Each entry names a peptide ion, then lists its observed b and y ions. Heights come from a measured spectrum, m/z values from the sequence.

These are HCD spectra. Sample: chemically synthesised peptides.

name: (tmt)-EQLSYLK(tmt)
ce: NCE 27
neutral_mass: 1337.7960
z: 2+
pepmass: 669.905
mz: [739.455, 359.213, 376.276, 600.355, 487.271, 652.423, 489.360, 687.387, 963.535, 852.539, 850.451, 980.598]
intensity: [999, 969, 809, 799, 789, 549, 519, 500, 480, 470, 430, 430]
assignment: ["y4", "b1", "y1", "b3", "b2", "y3", "y2", "b4", "b6", "y5", "b5", "y6"]

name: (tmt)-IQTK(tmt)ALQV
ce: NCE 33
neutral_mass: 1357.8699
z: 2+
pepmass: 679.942
mz: [621.403, 557.373, 500.831, 343.254, 1016.630, 465.313, 471.313, 888.572, 572.361, 787.524, 246.145, 1000.656, 1113.740, 929.618, 359.229]
intensity: [999, 709, 330, 320, 240, 160, 120, 70, 50, 50, 40, 40, 40, 20, 10]
assignment: ["b7++", "b6++", "b5++", "b1", "y7", "b4++", "b2", "y6", "b3", "y5", "y2", "b5", "b6", "b4", "y3"]

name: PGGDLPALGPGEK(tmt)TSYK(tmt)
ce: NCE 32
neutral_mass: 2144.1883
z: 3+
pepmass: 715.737
mz: [327.130, 712.911, 853.498, 684.400, 212.103, 155.081, 769.453, 376.276, 804.972, 727.419, 440.214, 626.371, 542.842, 539.339, 996.064, 1424.815, 635.874, 1367.793, 1084.677, 607.363, 608.304, 910.040, 537.267, 1024.575]
intensity: [999, 450, 370, 280, 220, 170, 170, 150, 120, 110, 100, 90, 80, 70, 50, 50, 40, 40, 30, 20, 20, 20, 10, 10]
assignment: ["b4", "y9++", "y12++", "y8++", "b3", "b2", "y10++", "y1", "y11++", "y4", "b5", "y3", "y5++", "y2", "y15++", "y9", "y7++", "y8", "y5", "y6++", "b7", "y13++", "b6", "y16++"]